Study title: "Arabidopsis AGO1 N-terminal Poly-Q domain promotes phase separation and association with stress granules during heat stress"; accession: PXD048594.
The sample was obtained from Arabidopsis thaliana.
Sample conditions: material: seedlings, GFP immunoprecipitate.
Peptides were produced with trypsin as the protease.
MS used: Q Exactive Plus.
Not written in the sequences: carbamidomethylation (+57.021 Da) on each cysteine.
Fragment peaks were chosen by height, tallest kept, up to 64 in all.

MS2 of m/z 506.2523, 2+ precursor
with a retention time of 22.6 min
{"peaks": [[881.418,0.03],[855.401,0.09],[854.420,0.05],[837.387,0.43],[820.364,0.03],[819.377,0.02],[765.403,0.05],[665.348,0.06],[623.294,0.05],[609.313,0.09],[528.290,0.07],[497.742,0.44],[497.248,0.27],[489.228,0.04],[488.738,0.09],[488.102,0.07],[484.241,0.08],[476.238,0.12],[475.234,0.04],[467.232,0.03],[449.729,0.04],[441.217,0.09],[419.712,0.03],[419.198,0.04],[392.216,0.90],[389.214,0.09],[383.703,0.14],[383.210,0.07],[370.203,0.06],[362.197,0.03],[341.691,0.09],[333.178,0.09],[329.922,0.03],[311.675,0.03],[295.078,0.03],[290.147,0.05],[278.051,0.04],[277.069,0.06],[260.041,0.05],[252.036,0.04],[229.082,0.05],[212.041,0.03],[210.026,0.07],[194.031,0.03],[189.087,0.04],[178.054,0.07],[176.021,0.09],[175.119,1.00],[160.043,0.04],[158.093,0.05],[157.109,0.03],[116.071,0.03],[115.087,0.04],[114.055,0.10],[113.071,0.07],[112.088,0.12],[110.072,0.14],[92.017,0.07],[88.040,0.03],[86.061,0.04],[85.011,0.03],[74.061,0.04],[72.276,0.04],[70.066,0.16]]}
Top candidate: [Acetyl]-ADTHRVDR
Probability: 99%
Close rivals: none
PTMs: acetylation on the N-terminus | Precursor mass error: +0.7 ppm | Bond coverage: 6 of 7 | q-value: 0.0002 | From protein: Oleosin 21.2 kDa (At5g40420, Q39165) | Residues whose order the peaks leave open: H4-R5
Fragment matches:
- y1, 175.119
- y2, 290.147
- y3, 389.214
- y5 2+, 341.691
- y6 2+, 392.216
- y7 2+, 449.729
- b1, 114.055
- b2, 229.082
- b5, 623.294
- b7, 837.387
- b7 2+, 419.198
- y1-H2O, 157.109
- y1-NH3, 158.093
- y4-NH3, 528.290
- y5-NH3, 665.348
- y5-NH3 2+, 333.178
- y6-H2O 2+, 383.210
- y6-NH3 2+, 383.703
- y7-NH3, 881.418
- y7-NH3 2+, 441.217
- b7-H2O, 819.377
- b7-NH3, 820.364
- a1, 86.061
- precursor-H2O 2+, 497.248
- precursor-NH3 2+, 497.742
- imm(T), 74.061
- imm(D), 88.040
- imm(H), 110.072
- imm(R-NH3), 112.088